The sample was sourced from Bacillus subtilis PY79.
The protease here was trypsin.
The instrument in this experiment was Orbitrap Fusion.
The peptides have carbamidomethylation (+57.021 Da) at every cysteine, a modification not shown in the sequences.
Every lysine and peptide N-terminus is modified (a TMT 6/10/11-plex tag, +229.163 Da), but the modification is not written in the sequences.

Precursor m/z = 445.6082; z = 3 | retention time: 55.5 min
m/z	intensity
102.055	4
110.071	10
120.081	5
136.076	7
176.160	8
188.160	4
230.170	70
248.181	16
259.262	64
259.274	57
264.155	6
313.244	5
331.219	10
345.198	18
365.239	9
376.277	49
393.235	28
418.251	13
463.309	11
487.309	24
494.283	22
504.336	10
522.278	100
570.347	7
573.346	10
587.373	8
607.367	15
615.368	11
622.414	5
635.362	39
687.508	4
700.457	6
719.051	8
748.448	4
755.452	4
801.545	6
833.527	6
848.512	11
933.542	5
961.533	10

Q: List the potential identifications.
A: YELLT[Dehydrated]QK [90%]

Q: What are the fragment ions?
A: 376.28 y1, 504.34 y2, 587.37 y3, 700.46 y4, 393.24 b1, 522.28 b2, 635.36 b3, 748.45 b4, 487.31 y2-NH3, 570.35 y3-NH3, 365.24 a1, 494.28 a2, 607.37 a3, 102.06 E immonium, 136.08 Y immonium, 230.17 tag ion

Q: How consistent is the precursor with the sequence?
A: The m/z calculates to 445.6077, so the error is +1.2 ppm.